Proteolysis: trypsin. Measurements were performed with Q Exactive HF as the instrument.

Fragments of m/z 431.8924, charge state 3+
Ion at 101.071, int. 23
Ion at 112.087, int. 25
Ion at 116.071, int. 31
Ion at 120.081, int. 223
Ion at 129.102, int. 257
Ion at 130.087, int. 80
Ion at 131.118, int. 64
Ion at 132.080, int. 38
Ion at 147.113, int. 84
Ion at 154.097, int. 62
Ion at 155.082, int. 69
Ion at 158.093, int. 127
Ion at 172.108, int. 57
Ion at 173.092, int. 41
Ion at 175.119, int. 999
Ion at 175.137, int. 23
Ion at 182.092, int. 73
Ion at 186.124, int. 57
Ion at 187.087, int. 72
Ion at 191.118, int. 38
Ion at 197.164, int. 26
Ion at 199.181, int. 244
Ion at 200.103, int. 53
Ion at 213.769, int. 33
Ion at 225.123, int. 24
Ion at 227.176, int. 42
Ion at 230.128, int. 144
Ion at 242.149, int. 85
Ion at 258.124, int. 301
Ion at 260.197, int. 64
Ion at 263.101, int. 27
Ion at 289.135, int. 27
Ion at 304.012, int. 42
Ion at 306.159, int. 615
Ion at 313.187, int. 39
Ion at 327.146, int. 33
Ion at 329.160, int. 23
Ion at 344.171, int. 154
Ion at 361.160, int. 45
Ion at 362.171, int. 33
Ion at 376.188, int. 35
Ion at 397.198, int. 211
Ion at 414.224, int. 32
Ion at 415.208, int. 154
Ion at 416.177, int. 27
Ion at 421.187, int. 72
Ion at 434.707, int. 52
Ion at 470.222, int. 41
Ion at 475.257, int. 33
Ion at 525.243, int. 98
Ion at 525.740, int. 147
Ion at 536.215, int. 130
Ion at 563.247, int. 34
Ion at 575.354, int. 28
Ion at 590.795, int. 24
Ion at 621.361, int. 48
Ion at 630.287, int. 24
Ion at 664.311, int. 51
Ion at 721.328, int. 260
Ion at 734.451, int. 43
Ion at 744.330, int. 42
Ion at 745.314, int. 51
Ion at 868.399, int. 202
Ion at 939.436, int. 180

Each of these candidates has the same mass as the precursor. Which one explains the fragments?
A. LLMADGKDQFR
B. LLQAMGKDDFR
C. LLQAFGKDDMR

C (LLQAFGKDDMR).

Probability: 0.99
Ion assignments: 101.07 is Imm-Q, 112.09 is Imm-R-NH3, 120.08 is Imm-F, 158.09 is y1-NH3, 172.11 is QA-CO internal, 175.12 is y1, 186.12 is GK internal, 199.18 is a2, 200.10 is QA internal, 227.18 is b2, 242.15 is LQ internal, 289.14 is y2-NH3, 306.16 is y2, 313.19 is LQA internal, 416.18 is GKDD internal, 421.19 is y3, 434.71 is y7 2+, 470.22 is y8 2+, 525.24 is y9-H2O 2+, 525.74 is y9-NH3 2+, 536.22 is y4, 590.80 is y10 2+, 664.31 is y5, 721.33 is y6, 868.40 is y7, 939.44 is y8